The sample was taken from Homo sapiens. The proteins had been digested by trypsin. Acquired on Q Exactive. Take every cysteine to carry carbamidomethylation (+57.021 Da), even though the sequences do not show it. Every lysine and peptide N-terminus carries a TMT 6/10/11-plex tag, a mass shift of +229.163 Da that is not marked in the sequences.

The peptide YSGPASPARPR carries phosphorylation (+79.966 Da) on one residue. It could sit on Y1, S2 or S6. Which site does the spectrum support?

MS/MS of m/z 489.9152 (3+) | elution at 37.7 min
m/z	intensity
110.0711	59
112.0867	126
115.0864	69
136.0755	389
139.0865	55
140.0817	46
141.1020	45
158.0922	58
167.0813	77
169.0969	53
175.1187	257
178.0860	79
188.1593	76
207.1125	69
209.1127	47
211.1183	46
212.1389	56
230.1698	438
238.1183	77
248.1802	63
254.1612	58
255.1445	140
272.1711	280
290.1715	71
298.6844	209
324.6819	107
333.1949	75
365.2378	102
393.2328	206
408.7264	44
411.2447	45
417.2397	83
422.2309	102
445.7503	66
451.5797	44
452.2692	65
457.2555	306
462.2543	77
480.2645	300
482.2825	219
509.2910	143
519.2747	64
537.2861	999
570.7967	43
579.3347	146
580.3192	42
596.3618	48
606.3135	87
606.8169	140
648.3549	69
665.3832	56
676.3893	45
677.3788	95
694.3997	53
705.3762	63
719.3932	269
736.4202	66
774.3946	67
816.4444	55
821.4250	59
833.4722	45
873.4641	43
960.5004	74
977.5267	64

What is seen for b2 at 480.2645, b3 at 537.2861 and b5 at 705.3762 fits S6 and does not fit S2. Agreement with b1 at 393.2328, b2 at 480.2645 and b3 at 537.2861 is found for S6 but not for Y1. The modification lies on S6, hence YSGPAS[+79.9663]PARPR.

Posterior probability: 99%
Identified fragments:
175.1187: y1
272.1711: y2
596.3618: y5
298.6844: y5^2
393.2328: b1
480.2645: b2
537.2861: b3
705.3762: b5
158.0922: y1-17
254.1612: y2-18
255.1445: y2-17
411.2447: y3-17
482.2825: y4-17
579.3347: y5-17
290.1715: y5-17^2
665.3832: y6-98
333.1949: y6-98^2
736.4202: y7-98
833.4722: y8-98
417.2397: y8-98^2
445.7503: y9-98^2
977.5267: y10-98
462.2543: b2-18
519.2747: b3-18
774.3946: b6-98
365.2378: a1
452.2692: a2
509.2910: a3
677.3788: a5
457.2555: parent-98^3
141.1020: internal PA-28
169.0969: internal PA
112.0867: imm(R-17)
136.0755: imm(Y)
230.1698: intact tag